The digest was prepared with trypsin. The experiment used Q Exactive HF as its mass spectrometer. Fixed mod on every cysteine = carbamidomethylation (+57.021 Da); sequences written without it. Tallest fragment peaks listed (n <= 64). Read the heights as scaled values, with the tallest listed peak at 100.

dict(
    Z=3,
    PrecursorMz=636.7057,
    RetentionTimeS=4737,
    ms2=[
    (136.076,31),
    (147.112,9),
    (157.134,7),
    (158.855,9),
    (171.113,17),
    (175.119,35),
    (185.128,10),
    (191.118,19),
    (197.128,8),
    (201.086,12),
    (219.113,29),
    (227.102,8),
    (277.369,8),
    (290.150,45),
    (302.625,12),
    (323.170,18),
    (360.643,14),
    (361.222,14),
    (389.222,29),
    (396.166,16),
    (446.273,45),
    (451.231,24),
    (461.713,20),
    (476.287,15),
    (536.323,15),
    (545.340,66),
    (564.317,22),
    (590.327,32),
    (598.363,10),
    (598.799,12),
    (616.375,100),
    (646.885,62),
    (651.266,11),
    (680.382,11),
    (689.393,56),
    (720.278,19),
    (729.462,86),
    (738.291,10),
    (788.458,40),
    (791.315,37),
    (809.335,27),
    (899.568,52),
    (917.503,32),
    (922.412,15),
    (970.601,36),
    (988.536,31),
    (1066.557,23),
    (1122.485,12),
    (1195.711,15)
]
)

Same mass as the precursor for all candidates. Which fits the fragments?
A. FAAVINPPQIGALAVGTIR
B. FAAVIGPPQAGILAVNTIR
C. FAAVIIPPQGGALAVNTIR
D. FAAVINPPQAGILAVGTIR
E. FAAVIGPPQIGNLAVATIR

Answer: D (FAAVINPPQAGILAVGTIR).

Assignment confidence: 99%
What each peak is: 157.134 internal LA-CO | 171.113 internal AV | 175.119 y1 | 185.128 internal LA | 191.118 a2 | 219.113 b2 | 290.150 b3 | 323.170 internal PPQ | 361.222 a4 | 389.222 b4 | 446.273 y4 | 451.231 internal PPQAG | 545.340 y5 | 564.317 internal PPQAGI | 598.363 y12(2+) | 616.375 y6 | 646.885 y13(2+) | 729.462 y7 | 899.568 y9 | 970.601 y10 | 1066.557 b11 | 1195.711 y12